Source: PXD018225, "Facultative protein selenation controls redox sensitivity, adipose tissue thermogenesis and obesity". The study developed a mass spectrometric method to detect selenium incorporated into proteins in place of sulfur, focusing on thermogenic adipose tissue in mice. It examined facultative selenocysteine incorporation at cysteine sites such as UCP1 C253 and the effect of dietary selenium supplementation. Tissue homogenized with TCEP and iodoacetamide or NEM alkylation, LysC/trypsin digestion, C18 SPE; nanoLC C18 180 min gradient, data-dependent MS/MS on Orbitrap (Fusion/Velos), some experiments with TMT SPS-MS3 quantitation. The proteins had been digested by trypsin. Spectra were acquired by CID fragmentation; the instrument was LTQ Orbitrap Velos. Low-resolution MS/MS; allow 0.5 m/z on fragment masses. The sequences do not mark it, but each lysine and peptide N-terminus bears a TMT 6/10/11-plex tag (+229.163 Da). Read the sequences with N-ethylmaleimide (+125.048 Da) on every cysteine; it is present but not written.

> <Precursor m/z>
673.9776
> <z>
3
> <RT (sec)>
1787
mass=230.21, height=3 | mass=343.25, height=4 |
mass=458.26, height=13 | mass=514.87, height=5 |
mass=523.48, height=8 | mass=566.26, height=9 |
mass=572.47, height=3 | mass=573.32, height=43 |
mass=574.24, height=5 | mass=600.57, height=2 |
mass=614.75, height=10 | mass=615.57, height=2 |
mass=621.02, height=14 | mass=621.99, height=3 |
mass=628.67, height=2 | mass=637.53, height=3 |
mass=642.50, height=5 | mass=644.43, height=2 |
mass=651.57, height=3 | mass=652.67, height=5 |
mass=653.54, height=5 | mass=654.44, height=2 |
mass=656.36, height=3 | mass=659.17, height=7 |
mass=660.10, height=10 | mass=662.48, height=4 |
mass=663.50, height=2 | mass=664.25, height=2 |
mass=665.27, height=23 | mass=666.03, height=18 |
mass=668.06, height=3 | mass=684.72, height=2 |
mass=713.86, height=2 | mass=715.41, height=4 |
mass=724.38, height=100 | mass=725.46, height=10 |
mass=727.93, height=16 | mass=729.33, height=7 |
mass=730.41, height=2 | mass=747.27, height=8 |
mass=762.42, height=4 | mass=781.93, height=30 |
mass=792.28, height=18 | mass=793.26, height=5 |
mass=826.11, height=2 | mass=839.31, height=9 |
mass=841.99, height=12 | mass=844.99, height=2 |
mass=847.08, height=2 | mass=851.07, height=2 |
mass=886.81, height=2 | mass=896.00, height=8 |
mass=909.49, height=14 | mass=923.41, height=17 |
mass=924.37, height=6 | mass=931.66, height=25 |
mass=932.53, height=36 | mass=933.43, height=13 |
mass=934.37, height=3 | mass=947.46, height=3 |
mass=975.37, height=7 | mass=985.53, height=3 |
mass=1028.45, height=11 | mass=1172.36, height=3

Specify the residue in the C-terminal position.
The residue is arginine (R).

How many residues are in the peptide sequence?
It has 13 residues.

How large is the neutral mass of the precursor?
It comes to 2018.911 Da, via (m/z − 1.00728) × 3.

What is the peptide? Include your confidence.
LDDSSCPRPECYR, 0.99

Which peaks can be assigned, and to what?
y10^2 = 724.38, b3 = 573.32, y11^2 = 781.93, y5 = 792.28, b12^2 = 923.41, b10^2 = 727.93, b2 = 458.26, b11^2 = 841.99, y7-17 = 1028.45, b8^2 = 614.75, b4 = 660.10, y3 = 566.26, y12^2 = 839.31, y7^2 = 523.48, b5 = 747.27, b6 = 975.37, b5-18 = 729.33, b3+i = 574.24, y5+i = 793.26, b1 = 343.25, b5-18+i = 730.41